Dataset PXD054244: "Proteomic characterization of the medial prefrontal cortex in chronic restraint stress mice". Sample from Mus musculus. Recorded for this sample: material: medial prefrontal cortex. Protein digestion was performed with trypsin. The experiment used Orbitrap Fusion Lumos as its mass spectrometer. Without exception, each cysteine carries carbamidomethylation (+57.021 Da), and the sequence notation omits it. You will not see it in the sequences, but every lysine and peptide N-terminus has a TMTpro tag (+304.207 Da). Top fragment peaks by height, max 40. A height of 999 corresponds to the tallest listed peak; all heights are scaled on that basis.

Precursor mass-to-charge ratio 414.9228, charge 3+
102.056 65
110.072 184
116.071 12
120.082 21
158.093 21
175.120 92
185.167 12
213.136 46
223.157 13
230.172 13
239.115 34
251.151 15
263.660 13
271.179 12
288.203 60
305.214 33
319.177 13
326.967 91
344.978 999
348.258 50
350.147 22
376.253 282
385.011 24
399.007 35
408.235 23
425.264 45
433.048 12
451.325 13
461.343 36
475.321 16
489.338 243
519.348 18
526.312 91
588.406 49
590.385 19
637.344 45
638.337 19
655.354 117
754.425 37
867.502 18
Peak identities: 175.12 y1, 288.20 y2, 425.26 y3, 213.14 y3^2, 526.31 y4, 263.66 y4^2, 655.35 y5, 754.43 y6, 867.50 y7, 376.25 b1, 489.34 b2, 588.41 b3, 158.09 y1-NH3, 271.18 y2-NH3, 408.24 y3-NH3, 637.34 y5-H2O, 319.18 y5-H2O^2, 348.26 a1, 461.34 a2, 223.16 HL-CO internal, 239.12 TH internal, 251.15 HL internal, 102.06 immonium E, 110.07 immonium H, 305.21 intact tag
Peptide call: ALVETHLR
P(correct): 99%
Alternative assignments: none in contention
Chemical formula: C49[13C]7H96N14[15N]2O15
Explained intensity: 55%
Protein: TANK-binding kinase 1-binding protein 1 (Tbkbp1, A2A9T0)
Observed mass: 1241.747 Da